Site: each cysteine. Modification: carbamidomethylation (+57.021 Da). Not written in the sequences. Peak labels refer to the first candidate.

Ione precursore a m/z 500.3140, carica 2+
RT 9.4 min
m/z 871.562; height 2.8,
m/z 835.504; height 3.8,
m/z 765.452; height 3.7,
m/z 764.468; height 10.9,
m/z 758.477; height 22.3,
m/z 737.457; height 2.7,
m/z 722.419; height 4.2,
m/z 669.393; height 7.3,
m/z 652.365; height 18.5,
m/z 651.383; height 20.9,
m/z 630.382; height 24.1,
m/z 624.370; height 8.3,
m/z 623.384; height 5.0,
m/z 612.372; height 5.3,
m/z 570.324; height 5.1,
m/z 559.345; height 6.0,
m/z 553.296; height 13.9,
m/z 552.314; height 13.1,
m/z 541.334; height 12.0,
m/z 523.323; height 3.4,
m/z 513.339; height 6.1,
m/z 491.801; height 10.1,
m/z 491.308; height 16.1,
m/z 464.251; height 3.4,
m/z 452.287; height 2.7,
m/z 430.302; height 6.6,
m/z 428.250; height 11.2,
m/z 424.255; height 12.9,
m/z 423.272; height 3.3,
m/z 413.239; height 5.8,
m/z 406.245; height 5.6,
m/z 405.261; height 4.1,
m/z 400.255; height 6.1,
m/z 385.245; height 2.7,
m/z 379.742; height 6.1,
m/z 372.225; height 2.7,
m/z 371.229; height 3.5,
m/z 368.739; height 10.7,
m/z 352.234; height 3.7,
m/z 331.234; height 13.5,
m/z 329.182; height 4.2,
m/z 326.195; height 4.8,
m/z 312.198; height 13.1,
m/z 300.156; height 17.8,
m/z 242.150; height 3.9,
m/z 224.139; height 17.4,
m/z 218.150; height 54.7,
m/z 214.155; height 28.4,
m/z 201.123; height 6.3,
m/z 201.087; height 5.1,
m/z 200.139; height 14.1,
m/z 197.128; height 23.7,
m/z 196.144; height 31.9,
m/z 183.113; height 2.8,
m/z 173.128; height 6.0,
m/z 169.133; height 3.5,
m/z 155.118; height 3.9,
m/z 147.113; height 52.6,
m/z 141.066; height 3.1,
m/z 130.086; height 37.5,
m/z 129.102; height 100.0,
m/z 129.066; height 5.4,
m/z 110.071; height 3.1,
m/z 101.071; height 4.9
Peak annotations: 129.10 y1-H2O, 218.15 y2, 147.11 y1, 130.09 y1-NH3, 214.16 a2, 630.38 y6, 758.48 y7, 651.38 b6-H2O, 652.37 b6-NH3, 300.16 internal AEV, 224.14 b2-H2O, 491.31 precursor-H2O 2+, 200.14 y2-H2O, 553.30 b5-NH3, 331.23 y3, 552.31 b5-H2O, 424.26 b4-NH3, 541.33 y5-H2O, 428.25 internal KAEV, 764.47 b7-H2O, 491.80 precursor-NH3 2+, 669.39 b6, 430.30 y4, 201.12 y2-NH3, 379.74 y7 2+, 559.35 y5, 413.24 internal AEVI, 612.37 y6-H2O, 201.09 internal AE, 570.32 b5, 101.07 a1, 326.20 b6-H2O 2+, 329.18 internal KAE, 242.15 b2, 835.50 b8-H2O, 765.45 b7-NH3, 352.23 b3-H2O, 371.23 y7-NH3 2+, 423.27 b4-H2O, 871.56 y8
Best candidate: QLKAEVIAK
Chance of being right: 0.99
Modifications: none | Theoretical neutral mass: 998.6124 Da | Error: +1.0 ppm | Matched intensity: 79% | Bonds covered: 8 of 8 | Species: Homo sapiens | Measured neutral mass: 998.613 Da | Order not fixed by the main ion series: none

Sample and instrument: Organism(s): Homo sapiens. Experimental condition: clinical group: histologically normal; time: fetal; material: ovary; extract: basic reversed-phase peptide fractionation; method: basic reversed-phase fractionation, LTQ Orbitrap Velos; fraction: 16. Proteolysis was carried out with trypsin. The fragmentation method was HCD.